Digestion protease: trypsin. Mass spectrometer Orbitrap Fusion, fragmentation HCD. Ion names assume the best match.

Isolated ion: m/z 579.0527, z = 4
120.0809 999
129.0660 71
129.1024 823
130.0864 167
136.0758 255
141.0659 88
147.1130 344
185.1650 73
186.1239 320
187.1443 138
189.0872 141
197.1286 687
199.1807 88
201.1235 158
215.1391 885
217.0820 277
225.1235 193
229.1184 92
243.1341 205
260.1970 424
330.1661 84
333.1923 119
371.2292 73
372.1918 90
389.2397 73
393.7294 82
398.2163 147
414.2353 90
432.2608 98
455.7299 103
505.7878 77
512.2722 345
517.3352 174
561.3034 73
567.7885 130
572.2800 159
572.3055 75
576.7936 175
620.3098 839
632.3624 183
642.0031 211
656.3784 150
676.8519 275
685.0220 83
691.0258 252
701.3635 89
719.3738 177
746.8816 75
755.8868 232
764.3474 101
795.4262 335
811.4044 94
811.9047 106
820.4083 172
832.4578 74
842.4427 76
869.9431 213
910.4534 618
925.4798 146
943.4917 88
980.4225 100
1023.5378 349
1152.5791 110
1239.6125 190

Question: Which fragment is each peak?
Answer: 147.11 (y1), 260.20 (y2), 389.24 (y3), 517.34 (y4), 632.36 (y5), 795.43 (y6), 398.22 (y6++), 910.45 (y7), 455.73 (y7++), 1023.54 (y8), 512.27 (y8++), 1152.58 (y9), 576.79 (y9++), 1239.61 (y10), 620.31 (y10++), 676.85 (y11++), 755.89 (y13++), 820.41 (y14++), 869.94 (y15++), 642.00 (y17+++), 691.03 (y18+++), 243.13 (b2), 129.10 (y1-H2O), 130.09 (y1-NH3), 371.23 (y3-H2O), 567.79 (y9-H2O++), 746.88 (y13-H2O++), 811.40 (y14-H2O++), 925.48 (y16-NH3++), 225.12 (b2-H2O), 372.19 (b3-H2O), 656.38 (b6-H2O), 842.44 (b8-H2O), 943.49 (b9-H2O), 572.31 (b11-H2O++), 215.14 (a2), 186.12 (internal-GK), 189.09 (internal-SE-CO), 201.12 (internal-LS), 217.08 (internal-SE), 229.12 (internal-VE), 330.17 (internal-LSE), 333.19 (internal-FGK), 414.24 (internal-GKVE), 432.26 (internal-FGKV), 120.08 (imm. F), 136.08 (imm. Y), 811.90 (y14-H2O++ 13C)

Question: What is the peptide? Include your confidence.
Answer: ELFGKVEGTLSELDYDKELK - 99%

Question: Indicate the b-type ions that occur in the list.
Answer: b2.

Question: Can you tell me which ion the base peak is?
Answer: The signal at m/z 120.0809 corresponds to imm. F, namely the immonium ion of phenylalanine.

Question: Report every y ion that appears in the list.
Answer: y1, y2, y3, y4, y5, y6, y7, y8, y9, y10, y11, y13, y14, y15, y17 and y18.

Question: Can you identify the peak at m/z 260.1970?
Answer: The annotation at m/z 260.1970 is y2, which stands for the last 2 residues (LK), charge 1+.